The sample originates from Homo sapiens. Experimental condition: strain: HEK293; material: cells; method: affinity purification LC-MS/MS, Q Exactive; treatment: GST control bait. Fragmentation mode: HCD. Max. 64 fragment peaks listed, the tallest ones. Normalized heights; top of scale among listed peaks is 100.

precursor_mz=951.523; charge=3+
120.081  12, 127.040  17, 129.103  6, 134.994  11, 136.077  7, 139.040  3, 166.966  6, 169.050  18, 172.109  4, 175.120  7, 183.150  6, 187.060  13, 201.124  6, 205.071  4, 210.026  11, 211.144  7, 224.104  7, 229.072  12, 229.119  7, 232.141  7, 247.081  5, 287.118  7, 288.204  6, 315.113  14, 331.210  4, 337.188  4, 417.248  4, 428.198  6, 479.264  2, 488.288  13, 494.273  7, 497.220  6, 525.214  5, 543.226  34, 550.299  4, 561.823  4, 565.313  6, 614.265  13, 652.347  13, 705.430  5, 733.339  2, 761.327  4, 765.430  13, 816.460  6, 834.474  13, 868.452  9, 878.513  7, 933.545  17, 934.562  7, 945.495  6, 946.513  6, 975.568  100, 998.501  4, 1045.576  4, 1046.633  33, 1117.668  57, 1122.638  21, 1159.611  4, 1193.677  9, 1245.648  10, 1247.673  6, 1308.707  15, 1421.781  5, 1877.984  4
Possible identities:
  DLLLIHEVLAPGC[Carbamidomethyl]LDAFPLLSAYVGR (99%)
Modified residues: carbamidomethylation on C13; Calculated mass: 2851.5306 Da; Intensity explained: 71%; Protein's organism: Homo sapiens; Observed mass: 2851.547 Da; Residues whose order the peaks leave open: D1-L2, L3-H6, P11-C13
Annotation: 120.08 imm F; 136.08 imm Y; 175.12 y1; 183.15 internal PL-CO; 201.12 a2; 211.14 internal PL; 229.12 b2; 232.14 y2; 315.11 internal PGC[Carbamidomethyl]; 331.21 y3; 428.20 internal PGC[Carbamidomethyl]L; 479.26 internal IHEV; 488.29 y9^2+; 494.27 y4; 543.23 internal PGC[Carbamidomethyl]LD; 561.82 y10^2+; 565.31 y5; 614.27 internal PGC[Carbamidomethyl]LDA; 652.35 y6; 705.43 b6; 765.43 y7; 816.46 b7-H2O; 834.47 b7; 868.45 y16^2+; 878.51 y8; 933.55 b8; 975.57 y9; 1046.63 b9; 1117.67 b10; 1122.64 y10; 1193.68 y11; 1247.67 y23-NH3^2+; 1308.71 y12; 1421.78 y13; 1877.98 b17